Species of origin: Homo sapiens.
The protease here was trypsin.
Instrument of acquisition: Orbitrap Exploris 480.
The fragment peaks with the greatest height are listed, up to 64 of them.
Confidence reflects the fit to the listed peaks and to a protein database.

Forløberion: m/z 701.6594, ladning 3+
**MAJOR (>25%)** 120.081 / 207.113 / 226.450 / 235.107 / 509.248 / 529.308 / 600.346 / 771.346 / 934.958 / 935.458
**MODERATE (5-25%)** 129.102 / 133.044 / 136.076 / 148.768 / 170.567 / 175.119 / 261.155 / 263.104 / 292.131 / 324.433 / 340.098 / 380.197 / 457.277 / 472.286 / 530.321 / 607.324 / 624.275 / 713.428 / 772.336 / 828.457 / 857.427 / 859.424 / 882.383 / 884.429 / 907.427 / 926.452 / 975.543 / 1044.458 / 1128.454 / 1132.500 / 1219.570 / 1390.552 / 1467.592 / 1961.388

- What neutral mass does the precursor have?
  The neutral mass is 2101.956 Da, from (m/z − 1.00728) × 3.

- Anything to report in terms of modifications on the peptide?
  No reportable modification.

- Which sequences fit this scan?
  EHINLGCDMDFDIAGPSIR - secure, 99%

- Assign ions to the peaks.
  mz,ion
120.081,imm(F)
175.119,y_1+
380.197,b_3+
472.286,y_4+
529.308,y_5+
600.346,y_6+
607.324,b_5+
713.428,y_7+
828.457,y_8+
882.383,b_8+
975.543,y_9+
1128.454,b_10+
1390.552,b_12+

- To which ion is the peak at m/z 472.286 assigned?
  m/z 472.286: y_4+, the last 4 residues (PSIR), charge 1+.

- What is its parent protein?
  Non-selective voltage-gated ion channel VDAC1 (VDAC1, P21796), residues 121 to 139.

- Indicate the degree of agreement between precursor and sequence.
  With a calculated m/z of 701.6593, the error comes to +0.1 ppm.

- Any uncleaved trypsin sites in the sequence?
  It has none.